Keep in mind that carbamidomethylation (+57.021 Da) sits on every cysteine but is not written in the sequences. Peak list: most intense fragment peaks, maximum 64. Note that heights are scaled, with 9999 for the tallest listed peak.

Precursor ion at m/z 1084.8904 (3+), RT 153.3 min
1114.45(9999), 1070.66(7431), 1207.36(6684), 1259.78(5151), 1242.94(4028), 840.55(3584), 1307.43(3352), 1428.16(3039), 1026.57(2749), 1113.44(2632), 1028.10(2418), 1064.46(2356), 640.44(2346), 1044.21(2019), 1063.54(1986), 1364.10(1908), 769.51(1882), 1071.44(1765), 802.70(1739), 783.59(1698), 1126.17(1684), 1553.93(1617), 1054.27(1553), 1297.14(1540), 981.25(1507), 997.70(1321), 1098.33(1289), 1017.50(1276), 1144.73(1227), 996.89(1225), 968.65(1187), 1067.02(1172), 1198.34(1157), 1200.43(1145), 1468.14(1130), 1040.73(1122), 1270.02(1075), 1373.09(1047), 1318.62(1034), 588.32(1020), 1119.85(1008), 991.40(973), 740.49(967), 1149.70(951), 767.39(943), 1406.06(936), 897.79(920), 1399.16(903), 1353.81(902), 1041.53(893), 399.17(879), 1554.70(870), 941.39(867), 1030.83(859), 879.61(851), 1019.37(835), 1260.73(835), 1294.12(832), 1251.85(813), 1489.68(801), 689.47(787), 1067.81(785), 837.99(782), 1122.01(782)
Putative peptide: [Carbamyl]-GQGIQLEAWSPLMQGQLLDNEVLTQIAEK (good)
Molecular formula: C142H230N38O47S | Calculated monoisotopic mass: 3251.6496 Da | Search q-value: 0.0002
Fragment assignments: 399.17 [b4] | 588.32 [y5] | 640.44 [b6] | 689.47 [y6] | 769.51 [b7] | 802.70 [y7] | 840.55 [b8] | 941.39 [b17^2] | 997.70 [b18^2] | 1026.57 [b9] | 1030.83 [y9] | 1070.66 [y19^2] | 1114.45 [y20^2] | 1144.73 [y10] | 1198.34 [y21-18^2] | 1207.36 [y21^2] | 1242.94 [y22^2] | 1259.78 [y11] | 1260.73 [y11 13C] | 1307.43 [y23^2] | 1364.10 [y24^2] | 1428.16 [y25^2] | 1489.68 [b27^2] | 1553.93 [b28^2]

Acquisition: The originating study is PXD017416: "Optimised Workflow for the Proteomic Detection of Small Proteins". The origin of the sample is Bacillus subtilis subsp. subtilis str. 168. Recorded for this sample: strain: 168 trp+; material: cells; extract: Lys-C digest; method: LTQ Orbitrap Elite, CID. Dissociation method: CID. The fragment scans are low resolution (about ±0.5 m/z).